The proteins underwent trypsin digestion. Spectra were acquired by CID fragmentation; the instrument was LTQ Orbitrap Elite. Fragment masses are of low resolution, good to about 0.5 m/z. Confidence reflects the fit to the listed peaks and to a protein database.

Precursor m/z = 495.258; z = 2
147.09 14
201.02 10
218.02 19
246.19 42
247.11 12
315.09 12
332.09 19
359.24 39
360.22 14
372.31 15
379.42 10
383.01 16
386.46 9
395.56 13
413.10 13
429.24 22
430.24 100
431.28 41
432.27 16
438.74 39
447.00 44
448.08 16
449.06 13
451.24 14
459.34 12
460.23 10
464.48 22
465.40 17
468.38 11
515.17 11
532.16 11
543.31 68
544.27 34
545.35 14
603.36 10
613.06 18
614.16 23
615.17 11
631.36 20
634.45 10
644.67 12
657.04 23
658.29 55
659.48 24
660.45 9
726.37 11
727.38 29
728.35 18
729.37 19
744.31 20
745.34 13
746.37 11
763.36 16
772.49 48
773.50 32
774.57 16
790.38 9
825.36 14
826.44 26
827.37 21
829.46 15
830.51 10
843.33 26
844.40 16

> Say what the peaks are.
147.09: y1 +K
246.19: y2 +V
359.24: y3 +L
430.24: y4 +A
543.31: y5 +I
658.29: y6 +D
772.49: y7 +N
829.46: y8 +G
218.02: b2 +C[Carbamidomethyl]G
332.09: b3 +N
447.00: b4 +D
744.31: b7 +IAL
843.33: b8 +V
315.09: b3-NH3
614.16: b6-NH3
726.37: b7-H2O
825.36: b8-H2O
360.22: y3 isotope
448.08: b4 isotope
615.17: b6-NH3 isotope
659.48: y6 isotope
830.51: y8 isotope
844.40: b8 isotope

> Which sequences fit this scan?
C[Carbamidomethyl]GNDIALVK - 99%

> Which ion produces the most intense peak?
m/z 430.24 is due to y4, that is, the last 4 residues (ALVK), charge 1+.

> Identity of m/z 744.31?
The peak at m/z 744.31 is assigned to b7, which represents the first 7 residues (CGNDIAL), charge 1+.

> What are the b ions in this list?
b2, b3, b4, b7 and b8.

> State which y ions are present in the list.
y1, y2, y3, y4, y5, y6, y7 and y8.